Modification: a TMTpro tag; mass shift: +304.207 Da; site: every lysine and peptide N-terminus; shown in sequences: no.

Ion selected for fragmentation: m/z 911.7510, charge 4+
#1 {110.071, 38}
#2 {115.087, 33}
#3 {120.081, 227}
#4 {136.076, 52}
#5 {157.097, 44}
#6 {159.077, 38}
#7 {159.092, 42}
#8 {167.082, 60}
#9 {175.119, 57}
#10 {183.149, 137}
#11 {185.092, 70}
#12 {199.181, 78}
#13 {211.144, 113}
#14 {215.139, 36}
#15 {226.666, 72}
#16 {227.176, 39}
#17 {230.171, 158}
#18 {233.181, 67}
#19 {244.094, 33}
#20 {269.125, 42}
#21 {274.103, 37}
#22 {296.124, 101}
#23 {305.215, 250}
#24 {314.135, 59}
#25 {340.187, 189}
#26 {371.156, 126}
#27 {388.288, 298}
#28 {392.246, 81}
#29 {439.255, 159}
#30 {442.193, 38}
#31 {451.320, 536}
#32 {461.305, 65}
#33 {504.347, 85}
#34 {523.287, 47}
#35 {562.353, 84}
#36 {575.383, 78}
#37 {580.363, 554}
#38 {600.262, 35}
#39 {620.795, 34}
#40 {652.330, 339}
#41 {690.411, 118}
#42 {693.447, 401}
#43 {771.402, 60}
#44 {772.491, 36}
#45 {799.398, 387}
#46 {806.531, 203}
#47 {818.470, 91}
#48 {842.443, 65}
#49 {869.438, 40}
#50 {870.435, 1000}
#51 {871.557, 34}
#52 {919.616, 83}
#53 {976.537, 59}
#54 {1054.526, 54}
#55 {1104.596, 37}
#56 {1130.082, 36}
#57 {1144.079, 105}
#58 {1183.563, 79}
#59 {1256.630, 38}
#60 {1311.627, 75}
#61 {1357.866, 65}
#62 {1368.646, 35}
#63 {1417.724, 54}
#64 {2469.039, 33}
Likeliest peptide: SMEFAPSEGAGTQDAAKPLEVLLLEK (high, 99%)
Modifications: only the fixed ones
Intensity explained: 81%
Measured neutral mass: 3642.975 Da
Assignments: 451.320 y(1) +K | 580.363 y(2) +E | 693.447 y(3) +L | 806.531 y(4) +L | 919.616 y(5) +L | 1357.866 y(9) | 392.246 b(1) +S | 523.287 b(2) +M | 652.330 b(3) +E | 799.398 b(4) +F | 870.435 b(5) +A | 1054.526 b(7) +PS | 1183.563 b(8) +E | 1311.627 b(10) +GA | 1368.646 b(11) +G | 1144.079 b(17)²⁺ | 562.353 y(2)-H2O | 771.402 a(4) | 842.443 a(5) | 157.097 internal-PS-CO | 159.077 internal-GT | 167.082 internal-PS-H2O | 183.149 internal-PL-CO | 185.092 internal-PS | 199.181 internal-LL-CO | 211.144 internal-PL | 227.176 internal-LL | 244.094 internal-QD | 274.103 internal-SEG | 296.124 internal-PSE-H2O | 314.135 internal-PSE | 340.187 internal-PLE | 371.156 internal-PSEG | 439.255 internal-PLEV | 442.193 internal-PSEGA | 504.347 internal-AK | 575.383 internal-AAK | 690.411 internal-DAAK | 772.491 internal-KPLE | 120.081 imm(F) | 305.215 intact tag

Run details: This one is from Homo sapiens. Experimental condition: strain: LNCaP; material: nuclear lysate. Peptides were produced with trypsin as the protease. Tandem mass spectra were obtained on Orbitrap Exploris 480 by means of HCD fragmentation.